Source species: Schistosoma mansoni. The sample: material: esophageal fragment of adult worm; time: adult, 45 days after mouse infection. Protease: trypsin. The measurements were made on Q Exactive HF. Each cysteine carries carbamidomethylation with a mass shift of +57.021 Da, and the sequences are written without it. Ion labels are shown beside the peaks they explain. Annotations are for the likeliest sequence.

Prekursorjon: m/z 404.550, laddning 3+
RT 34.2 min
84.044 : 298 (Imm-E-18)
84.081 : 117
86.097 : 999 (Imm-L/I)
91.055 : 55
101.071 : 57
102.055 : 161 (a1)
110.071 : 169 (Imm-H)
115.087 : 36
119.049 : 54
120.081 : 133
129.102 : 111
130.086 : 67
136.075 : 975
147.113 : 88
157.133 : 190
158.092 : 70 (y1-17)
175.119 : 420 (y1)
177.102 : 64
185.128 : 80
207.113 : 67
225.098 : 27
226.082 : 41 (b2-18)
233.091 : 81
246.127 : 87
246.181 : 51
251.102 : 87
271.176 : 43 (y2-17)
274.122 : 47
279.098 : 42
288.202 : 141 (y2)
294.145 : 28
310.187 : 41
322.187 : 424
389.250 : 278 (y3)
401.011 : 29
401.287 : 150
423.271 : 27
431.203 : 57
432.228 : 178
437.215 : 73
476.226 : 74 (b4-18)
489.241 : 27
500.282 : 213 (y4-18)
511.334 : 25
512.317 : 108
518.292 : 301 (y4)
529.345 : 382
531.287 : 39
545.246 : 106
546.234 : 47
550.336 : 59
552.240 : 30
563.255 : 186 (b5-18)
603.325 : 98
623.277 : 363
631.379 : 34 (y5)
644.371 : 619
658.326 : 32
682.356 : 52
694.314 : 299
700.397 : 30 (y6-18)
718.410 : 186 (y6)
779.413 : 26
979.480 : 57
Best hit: ENIHSIETLR, 99%
Modified residues: none
Formula: C51H86N16O18
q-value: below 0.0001
Precursor neutral mass: 1210.628 Da
Stretches of unproven order: E1-H4
Probable co-eluting peptide: LAADDFR, 2+, precursor 404.20. Ions: b2 = 185.128 | y2 = 322.187 | y3 = 437.215 | y4 = 552.240 | y5 = 623.277 | y6 = 694.314